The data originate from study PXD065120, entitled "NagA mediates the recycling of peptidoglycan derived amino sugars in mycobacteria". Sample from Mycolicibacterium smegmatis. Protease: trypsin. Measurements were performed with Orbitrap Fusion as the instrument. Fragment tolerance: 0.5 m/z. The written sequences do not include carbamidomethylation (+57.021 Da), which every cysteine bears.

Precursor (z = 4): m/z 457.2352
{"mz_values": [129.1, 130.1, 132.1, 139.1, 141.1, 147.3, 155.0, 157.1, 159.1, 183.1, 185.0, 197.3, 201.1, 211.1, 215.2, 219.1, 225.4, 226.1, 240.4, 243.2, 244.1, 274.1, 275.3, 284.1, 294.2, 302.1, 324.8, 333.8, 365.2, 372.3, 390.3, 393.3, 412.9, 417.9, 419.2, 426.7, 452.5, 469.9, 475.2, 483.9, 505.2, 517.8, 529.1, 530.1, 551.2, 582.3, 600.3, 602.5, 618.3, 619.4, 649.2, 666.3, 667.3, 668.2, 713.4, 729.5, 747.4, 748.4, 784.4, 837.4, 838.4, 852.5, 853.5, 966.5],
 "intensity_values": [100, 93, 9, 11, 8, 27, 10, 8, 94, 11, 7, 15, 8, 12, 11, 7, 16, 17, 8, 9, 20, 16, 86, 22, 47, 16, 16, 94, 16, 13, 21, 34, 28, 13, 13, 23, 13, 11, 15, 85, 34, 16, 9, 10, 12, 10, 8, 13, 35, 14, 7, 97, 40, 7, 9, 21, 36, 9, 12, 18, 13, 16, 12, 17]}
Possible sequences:
1) RHVGTDWNIEIDDKK (0.99)
Modified residues: none; Molecular formula: C79H124N24O26; Monoisotopic mass: 1824.9119 Da; Error: -0.1 ppm; Intensity explained: 62%; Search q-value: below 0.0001; Species: Mycolicibacterium smegmatis; Residues the ladder does not order: R1-H2, G4-T5
Marked peaks: 129.1: a1 or y1-H2O; 666.3: b6; 159.1: W immonium; 333.8: b6++; 275.3: y2; 483.9: b8++; 294.2: b2; 667.3: b6 isotope; 747.4: y6; 618.3: y5; 393.3: b3; 505.2: y4; 426.7: b7++; 390.3: y3; 966.5: b8; 365.2: a3; 852.5: b7; 197.3: b3++; 619.4: y5 isotope; 372.3: y3-H2O; 417.9: b7-H2O++; 551.2: b5; 748.4: y6 isotope; 649.2: b6-NH3